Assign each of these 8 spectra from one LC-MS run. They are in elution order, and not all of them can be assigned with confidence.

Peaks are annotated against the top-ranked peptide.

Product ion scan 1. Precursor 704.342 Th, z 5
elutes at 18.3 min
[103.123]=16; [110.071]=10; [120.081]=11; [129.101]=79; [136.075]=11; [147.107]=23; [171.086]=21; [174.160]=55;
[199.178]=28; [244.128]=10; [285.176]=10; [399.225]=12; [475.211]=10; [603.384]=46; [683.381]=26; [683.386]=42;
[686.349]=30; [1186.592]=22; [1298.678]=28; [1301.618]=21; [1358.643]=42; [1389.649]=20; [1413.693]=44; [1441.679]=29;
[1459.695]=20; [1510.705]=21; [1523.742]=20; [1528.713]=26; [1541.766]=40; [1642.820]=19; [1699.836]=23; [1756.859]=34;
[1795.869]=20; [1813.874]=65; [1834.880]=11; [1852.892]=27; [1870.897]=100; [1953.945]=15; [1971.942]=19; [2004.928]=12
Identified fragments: 1298.678 [y11], 1413.693 [y12], 1541.766 [y13], 1642.820 [y14], 1699.836 [y15], 1756.859 [y16], 1813.874 [y17], 1870.897 [y18], 1971.942 [y19], 1186.592 [b11], 1301.618 [b12], 1358.643 [b13], 1459.695 [b14], 129.101 [y1-H2O], 1523.742 [y13-H2O], 1795.869 [y17-H2O], 1852.892 [y18-H2O], 1953.945 [y19-H2O], 1441.679 [b14-H2O], 1528.713 [b15-H2O], 199.178 [a2], 110.071 [imm. H], 120.081 [imm. F], 136.075 [imm. Y]
Leading candidate: LITHIHDGQGNDGTSTGGGGTQDYFQ(deam)RPTSGTLK [60%] or LITHIHDGQGNDGTSTGGGGTQDYFQRPTSGTLK isolated at M+1 [15%] or none of these [25%]
Observed mass: 3516.674 Da

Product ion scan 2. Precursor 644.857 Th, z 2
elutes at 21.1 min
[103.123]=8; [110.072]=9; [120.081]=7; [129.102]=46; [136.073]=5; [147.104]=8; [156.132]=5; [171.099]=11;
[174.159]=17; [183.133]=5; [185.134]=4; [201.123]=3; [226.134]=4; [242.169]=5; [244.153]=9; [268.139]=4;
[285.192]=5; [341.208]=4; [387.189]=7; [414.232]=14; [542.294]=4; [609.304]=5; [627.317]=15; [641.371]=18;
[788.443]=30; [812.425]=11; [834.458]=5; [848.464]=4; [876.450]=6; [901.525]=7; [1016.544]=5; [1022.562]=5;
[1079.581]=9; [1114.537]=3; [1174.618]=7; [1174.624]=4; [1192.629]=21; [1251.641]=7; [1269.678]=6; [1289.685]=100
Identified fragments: 641.371 [y6], 788.443 [y7], 901.525 [y8], 1016.544 [y9], 1174.624 [y11], 387.189 [b4], 129.102 [y1-H2O], 120.081 [imm. F]
Leading candidate: IGTDIFGSRPPK isolated at M+1 [90%]
Elemental formula: C58H94N16O17
Observed mass: 1287.699 Da (M+1 peak)

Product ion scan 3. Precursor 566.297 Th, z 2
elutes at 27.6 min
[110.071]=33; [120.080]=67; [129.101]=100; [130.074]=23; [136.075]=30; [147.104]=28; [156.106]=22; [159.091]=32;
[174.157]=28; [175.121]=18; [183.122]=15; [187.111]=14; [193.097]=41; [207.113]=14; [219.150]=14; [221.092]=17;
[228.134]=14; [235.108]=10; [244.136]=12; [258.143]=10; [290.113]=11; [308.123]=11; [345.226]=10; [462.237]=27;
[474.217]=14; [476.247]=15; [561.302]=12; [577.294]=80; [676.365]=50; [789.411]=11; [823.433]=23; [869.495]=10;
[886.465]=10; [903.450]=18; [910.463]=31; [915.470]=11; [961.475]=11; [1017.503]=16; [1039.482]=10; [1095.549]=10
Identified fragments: 462.237 [y3], 561.302 [y4], 789.411 [y6], 903.450 [y7], 1017.503 [y8], 228.134 [b2], 129.101 [y1-H2O], 258.143 [y2-H2O], 159.091 [imm. W]
Leading candidate: LNNDLVWEK isolated at M+1 [90%]
Elemental formula: C51H79N13O16
Observed mass: 1130.579 Da (M+1 peak)

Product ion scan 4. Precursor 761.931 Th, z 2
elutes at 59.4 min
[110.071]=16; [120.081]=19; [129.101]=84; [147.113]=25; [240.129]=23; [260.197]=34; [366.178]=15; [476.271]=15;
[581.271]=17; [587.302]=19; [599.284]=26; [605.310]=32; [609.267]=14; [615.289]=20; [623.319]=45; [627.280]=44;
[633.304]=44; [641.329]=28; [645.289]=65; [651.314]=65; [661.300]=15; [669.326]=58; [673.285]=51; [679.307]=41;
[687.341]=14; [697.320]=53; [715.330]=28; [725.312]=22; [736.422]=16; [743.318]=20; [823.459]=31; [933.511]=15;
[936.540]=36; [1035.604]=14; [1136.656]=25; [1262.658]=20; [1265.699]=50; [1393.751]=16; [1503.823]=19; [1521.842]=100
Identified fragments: 147.113 [y1], 260.197 [y2], 476.271 [y4], 736.422 [y6], 823.459 [y7], 936.540 [y8], 1035.604 [y9], 1136.656 [y10], 1265.699 [y11], 1393.751 [y12], 933.511 [b8], 1262.658 [b11], 129.101 [y1-H2O], 623.319 [b11-NH3^2+], 1521.842 [parent], 120.081 [imm. F]
Leading candidate: KQETVLSFLTDLK isolated at M+1 [99%]
Elemental formula: C69H116N16O22
Observed mass: 1521.847 Da (M+1 peak)

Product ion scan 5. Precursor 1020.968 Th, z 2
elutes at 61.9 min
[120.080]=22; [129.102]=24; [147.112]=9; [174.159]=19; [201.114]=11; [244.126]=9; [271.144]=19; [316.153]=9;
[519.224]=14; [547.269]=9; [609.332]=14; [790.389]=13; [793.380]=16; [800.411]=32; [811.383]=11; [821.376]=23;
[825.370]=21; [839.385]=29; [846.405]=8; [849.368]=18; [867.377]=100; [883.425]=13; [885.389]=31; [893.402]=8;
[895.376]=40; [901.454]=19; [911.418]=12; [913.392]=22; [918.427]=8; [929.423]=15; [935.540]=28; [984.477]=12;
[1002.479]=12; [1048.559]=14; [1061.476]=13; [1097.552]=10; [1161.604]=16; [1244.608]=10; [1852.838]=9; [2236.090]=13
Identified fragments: 147.112 [y1], 547.269 [y5], 800.411 [y8], 901.454 [y9], 129.102 [y1-H2O], 244.126 [y2-H2O]
Leading candidate: EDGYDWLIM(ox)TPGVGLDDK isolated at M+1 [90%]
Elemental formula: C90H134N20O32S
Observed mass: 2039.921 Da (M+1 peak)

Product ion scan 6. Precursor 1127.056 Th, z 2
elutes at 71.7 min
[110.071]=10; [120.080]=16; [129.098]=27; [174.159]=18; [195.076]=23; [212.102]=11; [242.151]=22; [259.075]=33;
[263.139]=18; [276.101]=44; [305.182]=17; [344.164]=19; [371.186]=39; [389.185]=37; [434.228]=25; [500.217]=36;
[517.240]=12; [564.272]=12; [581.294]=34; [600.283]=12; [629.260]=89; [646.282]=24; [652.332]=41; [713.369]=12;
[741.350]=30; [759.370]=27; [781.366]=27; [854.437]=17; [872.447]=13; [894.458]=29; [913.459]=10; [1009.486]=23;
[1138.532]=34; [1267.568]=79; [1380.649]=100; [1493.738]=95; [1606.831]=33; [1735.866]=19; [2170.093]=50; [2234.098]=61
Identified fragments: 305.182 [y3], 434.228 [y4], 581.294 [y5], 652.332 [y6], 781.366 [y7], 894.458 [y8], 1009.486 [y9], 1138.532 [y10], 1267.568 [y11], 1380.649 [y12], 1493.738 [y13], 1606.831 [y14], 1735.866 [y15], 276.101 [b2], 389.185 [b3], 517.240 [b4], 646.282 [b5], 759.370 [b6], 872.447 [b7], 564.272 [y5-NH3], 212.102 [b2-CH4SO], 259.075 [b2-NH3], 500.217 [b4-NH3], 629.260 [b5-NH3], 741.350 [b6-H2O], 854.437 [b7-H2O], 242.151 [internal IQ], 120.080 [imm. F]
Leading candidate: QM(ox)IQEIIIEEDLEAFEASK isolated at M+1 [99%]
Elemental formula: C98H158N22O36S
Observed mass: 2252.097 Da (M+1 peak)

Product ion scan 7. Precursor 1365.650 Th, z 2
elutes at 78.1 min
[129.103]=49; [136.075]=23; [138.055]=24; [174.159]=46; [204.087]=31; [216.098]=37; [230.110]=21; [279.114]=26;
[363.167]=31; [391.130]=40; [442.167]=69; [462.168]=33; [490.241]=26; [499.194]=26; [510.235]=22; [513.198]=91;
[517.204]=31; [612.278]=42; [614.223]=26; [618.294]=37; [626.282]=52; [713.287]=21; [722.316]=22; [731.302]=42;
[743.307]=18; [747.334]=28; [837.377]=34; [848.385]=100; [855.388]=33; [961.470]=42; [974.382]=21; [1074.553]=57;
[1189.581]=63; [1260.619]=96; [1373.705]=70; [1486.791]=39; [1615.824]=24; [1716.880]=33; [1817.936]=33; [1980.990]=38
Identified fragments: 490.241 [y4], 618.294 [y5], 747.334 [y6], 848.385 [y7], 961.470 [y8], 1074.553 [y9], 1189.581 [y10], 1260.619 [y11], 1373.705 [y12], 1486.791 [y13], 1615.824 [y14], 1716.880 [y15], 1817.936 [y16], 1980.990 [y17], 391.130 [b3], 462.168 [b4], 731.302 [b7-H2O], 216.098 [a2], 136.075 [imm. Y]
Leading candidate: NEM(ox)ASTVYTTELLADLITEQSNNR isolated at M+1 [99%]
Elemental formula: C113H185N31O45S
Observed mass: 2729.285 Da (M+1 peak)

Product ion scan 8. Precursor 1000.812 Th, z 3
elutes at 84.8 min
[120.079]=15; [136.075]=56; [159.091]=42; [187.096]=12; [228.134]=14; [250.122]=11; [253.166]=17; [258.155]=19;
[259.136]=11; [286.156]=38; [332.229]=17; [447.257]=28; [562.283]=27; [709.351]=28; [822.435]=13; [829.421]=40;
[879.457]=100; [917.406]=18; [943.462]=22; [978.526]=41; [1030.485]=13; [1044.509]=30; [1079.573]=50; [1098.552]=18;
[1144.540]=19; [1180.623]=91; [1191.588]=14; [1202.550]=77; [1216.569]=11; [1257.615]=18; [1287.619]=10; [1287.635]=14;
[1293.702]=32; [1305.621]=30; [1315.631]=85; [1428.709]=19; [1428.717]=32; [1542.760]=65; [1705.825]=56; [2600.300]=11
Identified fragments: 829.421 [y6], 943.462 [y7], 1044.509 [y8], 1191.588 [y9], 1305.621 [y10], 562.283 [b5], 1287.619 [y10-H2O], 1098.552 [b10-H2O], 120.079 [imm. F], 136.075 [imm. Y], 159.091 [imm. W]
Leading candidate: IIDGYQVETPDYWLNFTNPWEIER isolated at M+2 [75%] or IIDGYQ(deam)VETPDYWLNFTNPWEIER isolated at M+1 [15%]
Observed mass: 2999.414 Da (M+2 peak)

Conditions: Proteins were cut into peptides with trypsin.